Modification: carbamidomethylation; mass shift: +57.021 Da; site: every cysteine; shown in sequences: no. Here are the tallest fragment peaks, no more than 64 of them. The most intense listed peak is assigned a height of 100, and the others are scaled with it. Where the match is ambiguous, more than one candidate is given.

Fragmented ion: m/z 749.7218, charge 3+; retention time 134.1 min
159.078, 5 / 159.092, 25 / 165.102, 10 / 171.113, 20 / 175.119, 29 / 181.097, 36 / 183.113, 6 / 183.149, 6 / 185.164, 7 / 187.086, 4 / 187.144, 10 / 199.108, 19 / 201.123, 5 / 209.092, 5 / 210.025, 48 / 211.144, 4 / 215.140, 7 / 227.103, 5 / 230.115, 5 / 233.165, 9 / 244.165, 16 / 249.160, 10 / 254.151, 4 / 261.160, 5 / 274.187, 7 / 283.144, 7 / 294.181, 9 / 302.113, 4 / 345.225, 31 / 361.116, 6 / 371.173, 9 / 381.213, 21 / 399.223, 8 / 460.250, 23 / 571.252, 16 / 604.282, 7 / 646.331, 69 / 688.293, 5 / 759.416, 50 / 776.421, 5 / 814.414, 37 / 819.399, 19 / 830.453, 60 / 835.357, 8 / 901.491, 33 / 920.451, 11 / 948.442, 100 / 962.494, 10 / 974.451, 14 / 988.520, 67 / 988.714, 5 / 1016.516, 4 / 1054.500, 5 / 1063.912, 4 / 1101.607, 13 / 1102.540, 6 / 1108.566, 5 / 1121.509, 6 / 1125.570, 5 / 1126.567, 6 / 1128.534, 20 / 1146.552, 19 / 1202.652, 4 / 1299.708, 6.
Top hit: LFERDSAEPTLSAALWDAVR (confidence 99%)
Mods: none
Calculated monoisotopic mass: 2246.1331 Da
Precursor mass error: +4.6 ppm
Explained intensity: 70%
Bond coverage: 14 of 19
Protein's organism: Leishmania tarentolae
Precursor neutral mass: 2246.144 Da
Stretches of unproven order: L1-F2, E3-A7
Peak identities:
159.078, 5 internal SA / 159.092, 25 imm(W) / 165.102, 10 none / 171.113, 20 internal AV / 175.119, 29 y1 / 181.097, 36 internal PT-H2O / 183.113, 6 internal LS-H2O / 183.149, 6 none / 185.164, 7 none / 187.086, 4 none / 187.144, 10 internal TL-CO / 199.108, 19 internal PT / 201.123, 5 internal LS / 209.092, 5 internal EP-H2O / 210.025, 48 none / 211.144, 4 none / 215.140, 7 internal TL / 227.103, 5 internal EP / 230.115, 5 internal SAA / 233.165, 9 a2 / 244.165, 16 none / 249.160, 10 none / 254.151, 4 none / 261.160, 5 b2 / 274.187, 7 y2 / 283.144, 7 none / 294.181, 9 none / 302.113, 4 internal WD / 345.225, 31 y3 / 361.116, 6 none / 371.173, 9 none / 381.213, 21 none / 399.223, 8 internal PTLS / 460.250, 23 y4 / 571.252, 16 none / 604.282, 7 none / 646.331, 69 y5 / 688.293, 5 none / 759.416, 50 y6 / 776.421, 5 none / 814.414, 37 none / 819.399, 19 b7 / 830.453, 60 y7 / 835.357, 8 none / 901.491, 33 y8 / 920.451, 11 a8 / 948.442, 100 b8 / 962.494, 10 none / 974.451, 14 none / 988.520, 67 y9 / 988.714, 5 none / 1016.516, 4 none / 1054.500, 5 none / 1063.912, 4 none / 1101.607, 13 y10 / 1102.540, 6 none / 1108.566, 5 none / 1121.509, 6 none / 1125.570, 5 none / 1126.567, 6 none / 1128.534, 20 b10-H2O / 1146.552, 19 b10 / 1202.652, 4 y11 / 1299.708, 6 y12.
Probably mixed in: YLKLEEWYFCPLCAEPK/3 at m/z 749.36, with 244.165 y2; 776.421 b6; 814.414 y7; 962.494 b7; 974.451 y8; 1121.509 y9

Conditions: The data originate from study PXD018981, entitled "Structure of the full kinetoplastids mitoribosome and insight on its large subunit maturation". Species listed for the study: Leishmania tarentolae and Trypanosoma cruzi cruzi. Proteolysis: trypsin. Fragmentation was carried out by HCD, with Q Exactive as the instrument.